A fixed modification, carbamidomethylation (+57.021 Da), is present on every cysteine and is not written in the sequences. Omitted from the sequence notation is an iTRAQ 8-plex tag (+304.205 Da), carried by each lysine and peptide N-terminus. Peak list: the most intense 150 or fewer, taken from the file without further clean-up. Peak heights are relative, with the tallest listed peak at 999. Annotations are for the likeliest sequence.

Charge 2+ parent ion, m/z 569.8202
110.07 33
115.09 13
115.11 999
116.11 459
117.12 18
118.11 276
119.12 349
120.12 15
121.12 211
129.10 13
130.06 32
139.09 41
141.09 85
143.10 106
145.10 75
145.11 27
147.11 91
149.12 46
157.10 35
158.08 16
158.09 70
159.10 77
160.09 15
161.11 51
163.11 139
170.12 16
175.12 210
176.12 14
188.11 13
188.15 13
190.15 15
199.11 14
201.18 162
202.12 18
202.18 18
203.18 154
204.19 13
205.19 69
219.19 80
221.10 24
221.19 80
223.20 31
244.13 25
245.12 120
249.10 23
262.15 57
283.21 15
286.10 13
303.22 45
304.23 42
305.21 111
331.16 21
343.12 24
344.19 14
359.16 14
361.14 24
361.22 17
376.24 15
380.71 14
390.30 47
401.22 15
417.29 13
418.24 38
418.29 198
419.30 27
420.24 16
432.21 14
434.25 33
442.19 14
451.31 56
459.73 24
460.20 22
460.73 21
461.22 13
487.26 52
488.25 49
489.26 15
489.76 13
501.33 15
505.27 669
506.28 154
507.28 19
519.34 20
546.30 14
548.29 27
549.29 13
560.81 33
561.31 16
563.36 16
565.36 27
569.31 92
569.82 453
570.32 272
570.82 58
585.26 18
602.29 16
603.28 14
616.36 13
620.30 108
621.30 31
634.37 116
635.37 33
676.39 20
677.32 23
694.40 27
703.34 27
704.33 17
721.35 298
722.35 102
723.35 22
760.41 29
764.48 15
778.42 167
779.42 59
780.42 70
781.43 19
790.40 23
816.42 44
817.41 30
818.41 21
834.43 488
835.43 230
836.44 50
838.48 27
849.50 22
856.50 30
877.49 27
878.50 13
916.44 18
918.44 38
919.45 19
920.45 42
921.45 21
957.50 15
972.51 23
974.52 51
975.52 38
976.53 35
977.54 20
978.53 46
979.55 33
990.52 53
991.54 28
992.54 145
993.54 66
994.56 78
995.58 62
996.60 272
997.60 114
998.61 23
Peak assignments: [(175.12, "y1"), (262.15, "y2"), (361.22, "y3"), (418.24, "y4"), (505.27, "y5"), (620.30, "y6"), (721.35, "y7"), (418.29, "b1"), (519.34, "b2"), (634.37, "b3"), (778.42, "b5"), (877.49, "b6"), (158.09, "y1-NH3"), (245.12, "y2-NH3"), (344.19, "y3-NH3"), (401.22, "y4-NH3"), (487.26, "y5-H2O"), (488.25, "y5-NH3"), (602.29, "y6-H2O"), (603.28, "y6-NH3"), (703.34, "y7-H2O"), (501.33, "b2-H2O"), (616.36, "b3-H2O"), (760.41, "b5-H2O"), (390.30, "a1"), (849.50, "a6"), (560.81, "prec-H2O++"), (569.82, "prec++"), (244.13, "int. SGV"), (331.16, "int. SGVS"), (359.16, "int. DSGV"), (361.14, "int. TDSG"), (115.11, "tag reporter"), (116.11, "tag reporter"), (117.12, "tag reporter"), (118.11, "tag reporter"), (119.12, "tag reporter"), (120.12, "tag reporter"), (121.12, "tag reporter"), (176.12, "y1 isotope"), (419.30, "b1 isotope"), (489.26, "y5-NH3 isotope"), (506.28, "y5 isotope"), (507.28, "y5 2nd isotope"), (561.31, "prec-H2O++ isotope"), (570.32, "prec++ isotope"), (570.82, "prec++ 2nd isotope"), (621.30, "y6 isotope"), (635.37, "b3 isotope"), (722.35, "y7 isotope"), (723.35, "y7 2nd isotope"), (779.42, "b5 isotope"), (878.50, "b6 isotope")]
Proposed sequence: ITDSGVSR - almost certain
Modifications: only the fixed ones; Formula: C40[13C]7H83N14[15N]O17; Calculated monoisotopic mass: 1137.6297 Da; Matched intensity: 57%; Backbone bonds with an ion: 7 of 7; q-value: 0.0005; Taxon: Sus scrofa; Measured neutral mass: 1137.626 Da

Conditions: organism=Sus scrofa domesticus. Recorded for this sample: run type: fraction series; strain: Duroc x Landrace x Large White crossbred; material: longissimus dorsi skeletal muscle; multiplexed diets: control (1.31% lysine), lysine deficiency (0.83% lysine), lysine rescue, pooled reference; fraction: 10. The peptides come from proteins digested with trypsin. The spectra come from Orbitrap Fusion, and fragmentation was by HCD.